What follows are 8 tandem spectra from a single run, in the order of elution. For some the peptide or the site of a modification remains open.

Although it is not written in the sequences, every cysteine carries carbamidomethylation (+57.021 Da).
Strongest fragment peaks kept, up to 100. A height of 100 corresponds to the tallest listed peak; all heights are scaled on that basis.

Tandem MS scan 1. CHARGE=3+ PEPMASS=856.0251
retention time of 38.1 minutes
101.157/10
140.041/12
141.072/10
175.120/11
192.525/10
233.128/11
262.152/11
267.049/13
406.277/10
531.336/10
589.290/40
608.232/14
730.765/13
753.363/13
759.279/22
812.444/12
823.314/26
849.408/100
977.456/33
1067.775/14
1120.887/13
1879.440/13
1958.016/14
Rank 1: MSDPHYSHSSSEDGAGAPYPSTER picked at isotope +1 [good]
Chemical formula: C106H153N31O42S
Bond coverage: 7 of 23
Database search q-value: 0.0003
Neutral mass: 2565.053 Da (M+1 peak)
Residues the ladder does not order: M1-D13, P18-Y19, P20-E23
What each peak is: {"175.120": "y1", "589.290": "y5", "730.765": "b13^2", "759.279": "b14^2", "823.314": "b16^2", "849.408": "y7", "977.456": "y9"}

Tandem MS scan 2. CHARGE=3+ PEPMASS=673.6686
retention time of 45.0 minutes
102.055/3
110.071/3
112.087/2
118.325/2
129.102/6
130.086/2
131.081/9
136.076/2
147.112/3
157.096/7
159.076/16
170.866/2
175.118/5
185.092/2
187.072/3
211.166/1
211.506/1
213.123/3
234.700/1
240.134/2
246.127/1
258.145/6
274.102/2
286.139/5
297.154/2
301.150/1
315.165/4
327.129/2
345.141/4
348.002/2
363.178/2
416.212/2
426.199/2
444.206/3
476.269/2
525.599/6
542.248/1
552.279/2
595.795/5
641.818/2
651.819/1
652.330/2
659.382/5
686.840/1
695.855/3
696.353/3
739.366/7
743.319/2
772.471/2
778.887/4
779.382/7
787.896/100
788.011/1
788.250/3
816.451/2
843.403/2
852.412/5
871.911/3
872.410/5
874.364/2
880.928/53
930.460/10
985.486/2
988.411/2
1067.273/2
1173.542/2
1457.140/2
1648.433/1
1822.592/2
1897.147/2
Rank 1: SAVGEPSSISSAESANVNRR picked at isotope +1 [firm]
Chemical formula: C80H136N28O33
Bond coverage: 9 of 19
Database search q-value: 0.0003
From protein: C2H2-type domain-containing protein (AXG93_2294s1380, A0A176WEI8)
Protein positions: 552-571
Neutral mass: 2017.984 Da (M+1 peak)
Residues the ladder does not order: S1-A2, S8-I9, S11-R19
What each peak is: {"102.055": "imm. E", "112.087": "imm. R-NH3", "129.102": "int. VG-CO", "131.081": "a2", "157.096": "int. VG", "159.076": "b2", "175.118": "y1", "185.092": "int. PS", "187.072": "int. GE", "240.134": "b3-H2O", "258.145": "b3", "286.139": "int. VGE", "297.154": "b4-H2O", "315.165": "b4", "416.212": "a5", "426.199": "b5-H2O", "444.206": "b5", "552.279": "y10^2", "595.795": "y11^2", "695.855": "y13^2", "696.353": "y13^2 iso1", "739.366": "y14^2", "778.887": "y15-H2O^2", "779.382": "y15-NH3^2", "787.896": "y15^2", "843.403": "y16-H2O^2", "852.412": "y16^2", "872.410": "y17-NH3^2", "880.928": "y17^2", "930.460": "y18^2"}

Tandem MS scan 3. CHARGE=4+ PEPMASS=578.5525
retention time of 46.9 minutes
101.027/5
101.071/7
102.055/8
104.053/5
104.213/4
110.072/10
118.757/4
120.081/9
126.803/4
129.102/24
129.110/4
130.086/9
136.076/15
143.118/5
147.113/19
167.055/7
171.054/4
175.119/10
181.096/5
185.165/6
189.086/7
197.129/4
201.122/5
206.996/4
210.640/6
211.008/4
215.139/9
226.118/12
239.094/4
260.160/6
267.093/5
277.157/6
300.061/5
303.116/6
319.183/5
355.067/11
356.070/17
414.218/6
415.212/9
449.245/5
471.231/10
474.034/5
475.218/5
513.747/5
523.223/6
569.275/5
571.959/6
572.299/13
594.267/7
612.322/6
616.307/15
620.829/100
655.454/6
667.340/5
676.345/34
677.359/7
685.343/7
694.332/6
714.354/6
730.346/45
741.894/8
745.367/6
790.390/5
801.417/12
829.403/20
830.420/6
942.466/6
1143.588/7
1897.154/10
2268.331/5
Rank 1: RLDSSGNVIEPPKQDTINSP[+15.9949]K [tentative]
Neutral mass: 2310.181 Da
What each peak is: {"101.071": "imm. Q", "102.055": "imm. E", "129.102": "y1-H2O", "130.086": "y1-NH3", "147.113": "y1", "197.129": "int. TI-H2O", "215.139": "int. TI", "260.160": "y2", "414.218": "y11^3", "415.212": "b8^2", "572.299": "y10^2", "612.322": "y11-NH3^2", "616.307": "b6", "620.829": "y11^2", "667.340": "int. PPKQDT", "676.345": "y12-H2O^2", "685.343": "y12^2", "730.346": "b7", "741.894": "y13^2", "790.390": "y7", "801.417": "a8", "829.403": "b8", "1143.588": "y10"}

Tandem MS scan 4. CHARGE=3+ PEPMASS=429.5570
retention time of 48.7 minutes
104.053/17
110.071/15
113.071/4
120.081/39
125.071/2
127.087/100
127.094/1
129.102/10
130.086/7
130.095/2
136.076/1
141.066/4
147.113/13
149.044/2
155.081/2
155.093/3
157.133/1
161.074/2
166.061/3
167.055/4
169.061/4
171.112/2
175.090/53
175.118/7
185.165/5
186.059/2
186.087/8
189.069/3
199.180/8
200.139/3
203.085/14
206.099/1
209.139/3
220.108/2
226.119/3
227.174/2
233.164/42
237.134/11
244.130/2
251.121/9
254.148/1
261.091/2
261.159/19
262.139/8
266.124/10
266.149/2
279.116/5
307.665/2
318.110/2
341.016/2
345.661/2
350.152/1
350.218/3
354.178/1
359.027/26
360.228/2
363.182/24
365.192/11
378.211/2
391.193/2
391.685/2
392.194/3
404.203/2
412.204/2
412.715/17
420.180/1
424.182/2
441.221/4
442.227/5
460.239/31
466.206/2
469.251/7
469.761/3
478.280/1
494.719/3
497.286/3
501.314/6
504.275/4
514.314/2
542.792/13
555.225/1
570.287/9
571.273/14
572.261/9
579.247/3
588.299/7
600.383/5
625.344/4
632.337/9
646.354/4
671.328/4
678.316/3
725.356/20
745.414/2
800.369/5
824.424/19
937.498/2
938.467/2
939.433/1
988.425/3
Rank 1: AMFIVHQPTDK [firm]
Chemical formula: C58H91N15O16S
Bond coverage: 9 of 10
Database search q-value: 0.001
From protein: Ribulose bisphosphate carboxylase small subunit, chloroplastic (RBCS, A0A176WD83)
Protein positions: 172-182
Neutral mass: 1285.649 Da
Residues the ladder does not order: A1-M2
What each peak is: {"104.053": "imm. M", "110.071": "imm. H", "120.081": "imm. F", "129.102": "y1-H2O", "130.086": "y1-NH3", "147.113": "y1", "175.090": "a2", "203.085": "b2", "209.139": "int. VH-CO", "226.119": "int. QP", "233.164": "int. FI-CO", "237.134": "int. VH", "244.130": "y2-H2O", "251.121": "int. MF-CO", "261.159": "int. FI", "262.139": "y2", "266.124": "int. HQ", "279.116": "int. MF", "350.152": "b3", "350.218": "int. IVH", "354.178": "y6-H2O^2", "360.228": "int. FIV", "363.182": "y3", "365.192": "int. VHQ", "404.203": "y7-NH3^2", "412.715": "y7^2", "442.227": "y4-H2O", "460.239": "y4", "478.280": "int. IVHQ", "497.286": "int. FIVH", "542.792": "y9^2", "570.287": "y5-H2O", "571.273": "y5-NH3", "588.299": "y5", "725.356": "y6", "824.424": "y7"}

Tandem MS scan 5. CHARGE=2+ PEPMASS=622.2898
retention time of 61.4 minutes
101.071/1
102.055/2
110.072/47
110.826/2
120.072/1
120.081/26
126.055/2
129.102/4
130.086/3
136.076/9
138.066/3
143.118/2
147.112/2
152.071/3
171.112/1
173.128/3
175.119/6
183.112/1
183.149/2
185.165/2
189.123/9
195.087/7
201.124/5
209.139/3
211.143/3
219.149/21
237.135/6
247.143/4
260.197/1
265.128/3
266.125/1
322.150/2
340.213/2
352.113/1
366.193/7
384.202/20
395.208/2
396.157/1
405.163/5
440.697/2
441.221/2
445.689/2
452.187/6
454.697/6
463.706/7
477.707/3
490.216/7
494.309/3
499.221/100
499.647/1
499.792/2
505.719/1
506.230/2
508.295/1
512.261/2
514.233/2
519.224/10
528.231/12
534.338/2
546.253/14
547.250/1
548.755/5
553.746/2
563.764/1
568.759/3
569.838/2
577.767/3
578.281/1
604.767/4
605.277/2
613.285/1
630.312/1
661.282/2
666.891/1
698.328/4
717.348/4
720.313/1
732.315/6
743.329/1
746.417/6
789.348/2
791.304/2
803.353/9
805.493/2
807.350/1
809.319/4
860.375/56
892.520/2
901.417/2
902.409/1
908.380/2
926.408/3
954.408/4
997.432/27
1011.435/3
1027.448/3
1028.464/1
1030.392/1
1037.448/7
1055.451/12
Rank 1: FVHGAADSFTVA with a sodium ion in place of a proton (+21.982 Da) (unlocalised) [good]
Neutral mass: 1242.565 Da
What each peak is: {"110.072": "imm. H", "120.081": "imm. F", "171.112": "y2-H2O", "173.128": "int. TV-CO", "183.112": "int. TV-H2O", "189.123": "y2", "195.087": "int. HG", "201.124": "int. TV", "209.139": "int. VH-CO", "219.149": "a2", "237.135": "int. VH", "247.143": "b2", "266.125": "int. HGA", "366.193": "b3-H2O", "384.202": "b3", "441.221": "b4", "477.707": "b9^2", "490.216": "y10-H2O^2", "499.221": "y10^2", "512.261": "b5", "519.224": "b10-H2O^2", "528.231": "b10^2", "548.755": "y11^2", "568.759": "b11-H2O^2", "577.767": "b11^2", "613.285": "precursor-H2O^2", "661.282": "y6", "720.313": "b7", "732.315": "y7", "803.353": "y8", "860.375": "y9", "926.408": "a9", "954.408": "b9", "997.432": "y10", "1037.448": "b10-H2O", "1055.451": "b10"}

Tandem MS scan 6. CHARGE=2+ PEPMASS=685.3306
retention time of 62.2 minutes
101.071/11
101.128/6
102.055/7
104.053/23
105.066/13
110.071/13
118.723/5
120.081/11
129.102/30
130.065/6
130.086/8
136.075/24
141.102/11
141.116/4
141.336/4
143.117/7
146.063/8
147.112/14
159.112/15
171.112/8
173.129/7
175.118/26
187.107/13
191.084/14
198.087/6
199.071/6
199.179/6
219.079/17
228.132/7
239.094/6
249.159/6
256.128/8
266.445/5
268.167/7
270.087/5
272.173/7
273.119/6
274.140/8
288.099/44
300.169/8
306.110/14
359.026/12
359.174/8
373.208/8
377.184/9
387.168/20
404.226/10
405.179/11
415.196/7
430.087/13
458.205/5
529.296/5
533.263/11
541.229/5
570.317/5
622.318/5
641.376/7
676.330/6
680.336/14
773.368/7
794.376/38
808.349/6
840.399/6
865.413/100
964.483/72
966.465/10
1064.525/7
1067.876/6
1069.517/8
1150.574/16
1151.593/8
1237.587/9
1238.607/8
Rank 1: MSSVVANFETQR picked at isotope +1 [good]
Chemical formula: C57H93N17O20S
Bond coverage: 9 of 11
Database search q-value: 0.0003
From protein: UVR domain-containing protein (AXG93_1040s1440, A0A176VF56)
Protein positions: 704-715
Neutral mass: 1368.647 Da (M+1 peak)
Residues the ladder does not order: M1-S2, T10-Q11
What each peak is: {"101.071": "imm. Q", "102.055": "imm. E", "104.053": "imm. M", "120.081": "imm. F", "143.117": "int. VA-CO", "159.112": "int. SV-CO", "171.112": "int. VA", "175.118": "y1", "187.107": "int. SV", "191.084": "a2", "219.079": "b2", "256.128": "int. SSV-H2O", "274.140": "int. SSV", "288.099": "b3-H2O", "306.110": "b3", "373.208": "int. SSVV", "377.184": "a4", "387.168": "b4-H2O", "404.226": "y3", "405.179": "b4", "533.263": "y4", "680.336": "y5", "794.376": "y6", "865.413": "y7", "964.483": "y8", "1150.574": "y10"}

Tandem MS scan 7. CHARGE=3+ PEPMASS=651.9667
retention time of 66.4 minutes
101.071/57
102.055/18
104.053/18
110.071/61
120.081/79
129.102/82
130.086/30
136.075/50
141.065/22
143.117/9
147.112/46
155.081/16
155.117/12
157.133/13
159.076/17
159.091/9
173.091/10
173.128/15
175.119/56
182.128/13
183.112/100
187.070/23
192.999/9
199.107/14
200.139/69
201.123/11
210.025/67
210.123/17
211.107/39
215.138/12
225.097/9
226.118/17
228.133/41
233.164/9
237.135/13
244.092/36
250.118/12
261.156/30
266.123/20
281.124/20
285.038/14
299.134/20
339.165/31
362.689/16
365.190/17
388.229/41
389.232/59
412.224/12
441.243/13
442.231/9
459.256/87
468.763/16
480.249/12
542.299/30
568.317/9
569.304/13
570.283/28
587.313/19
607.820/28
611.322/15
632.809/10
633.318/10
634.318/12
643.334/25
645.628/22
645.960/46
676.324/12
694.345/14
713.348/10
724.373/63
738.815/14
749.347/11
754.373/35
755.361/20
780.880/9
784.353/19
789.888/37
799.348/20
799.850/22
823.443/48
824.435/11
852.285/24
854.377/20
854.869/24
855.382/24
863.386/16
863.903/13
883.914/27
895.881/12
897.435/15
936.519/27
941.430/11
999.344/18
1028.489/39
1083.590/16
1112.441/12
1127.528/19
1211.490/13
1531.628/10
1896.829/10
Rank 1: ADGMAGVSHVMIDEVHER picked at isotope +1 [good]
Chemical formula: C80H129N25O28S2
Bond coverage: 11 of 17
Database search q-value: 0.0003
From protein: RNA helicase (Mp_5g21170, A0AAF6BKN8)
Protein positions: 449-466
Neutral mass: 1952.878 Da (M+1 peak)
Residues the ladder does not order: G6-V7, H9-V10, D13-E17
What each peak is: {"102.055": "imm. E", "104.053": "imm. M", "110.071": "imm. H", "159.076": "a2", "175.119": "y1", "187.070": "b2", "244.092": "b3", "632.809": "y10^2", "645.628": "precursor-H2O^3", "645.960": "precursor-NH3^3", "676.324": "y11^2", "754.373": "y13^2", "780.880": "y14-H2O^2", "784.353": "y6", "789.888": "y14^2", "883.914": "y16^2", "897.435": "y7", "941.430": "y17^2", "1028.489": "y8"}

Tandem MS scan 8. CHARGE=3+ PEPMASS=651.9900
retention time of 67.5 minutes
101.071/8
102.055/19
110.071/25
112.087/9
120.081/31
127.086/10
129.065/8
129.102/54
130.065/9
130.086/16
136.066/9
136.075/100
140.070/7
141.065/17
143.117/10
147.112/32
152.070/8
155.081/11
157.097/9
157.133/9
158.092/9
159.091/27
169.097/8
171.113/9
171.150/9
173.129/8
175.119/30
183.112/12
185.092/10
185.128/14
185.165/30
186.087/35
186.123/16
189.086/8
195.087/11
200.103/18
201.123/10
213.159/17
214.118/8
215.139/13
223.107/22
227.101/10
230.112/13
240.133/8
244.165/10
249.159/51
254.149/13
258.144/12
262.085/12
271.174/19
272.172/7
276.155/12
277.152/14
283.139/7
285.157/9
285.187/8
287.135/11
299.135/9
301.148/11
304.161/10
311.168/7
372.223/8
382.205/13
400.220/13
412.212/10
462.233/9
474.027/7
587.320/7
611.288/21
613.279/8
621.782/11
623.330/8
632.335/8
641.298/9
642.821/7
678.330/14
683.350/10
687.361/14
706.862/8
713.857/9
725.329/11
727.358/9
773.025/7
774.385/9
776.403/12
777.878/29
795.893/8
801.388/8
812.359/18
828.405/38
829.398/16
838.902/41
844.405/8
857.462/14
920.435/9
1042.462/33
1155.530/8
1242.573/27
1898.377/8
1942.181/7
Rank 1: GGALTGAALSLTESNPSHDR [firm]
Chemical formula: C80H132N26O31
Bond coverage: 12 of 19
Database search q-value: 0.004
From protein: Uncharacterized protein (AXG93_2587s1170, A0A176WSZ5)
Protein positions: 106-125
Neutral mass: 1952.948 Da
Residues the ladder does not order: G1-A3, G6-A7, T12-E13, P16-D19
What each peak is: {"102.055": "imm. E", "110.071": "imm. H", "112.087": "imm. R-NH3", "158.092": "a3", "175.119": "y1", "186.087": "b3", "200.103": "int. GAA", "230.112": "int. TGA", "299.135": "int. SNP", "301.148": "int. TGAA", "372.223": "a5", "382.205": "b5-H2O", "400.220": "b5", "611.288": "y5", "613.279": "y11-NH3^2", "621.782": "y11^2", "678.330": "y12^2", "713.857": "y13^2", "725.329": "y6", "777.878": "y15^2", "812.359": "y7", "828.405": "y16^2", "1042.462": "y9", "1155.530": "y10", "1242.573": "y11"}

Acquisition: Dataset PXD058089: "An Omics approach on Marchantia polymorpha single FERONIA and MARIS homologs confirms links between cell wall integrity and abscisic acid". Taxon: Marchantia polymorpha. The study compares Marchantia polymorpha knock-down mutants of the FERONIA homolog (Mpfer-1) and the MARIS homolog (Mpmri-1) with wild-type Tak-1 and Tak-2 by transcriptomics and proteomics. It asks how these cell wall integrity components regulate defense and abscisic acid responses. Experimental condition: run type: fraction series; material: thallus with rhizoids; pooled conditions: Tak-1, Tak-2, Mpfer-1, Mpmri-1; extract: strong cation exchange fractionation; fraction: SCX fraction 8. Digested with trypsin. Measured on Q Exactive Plus (HCD).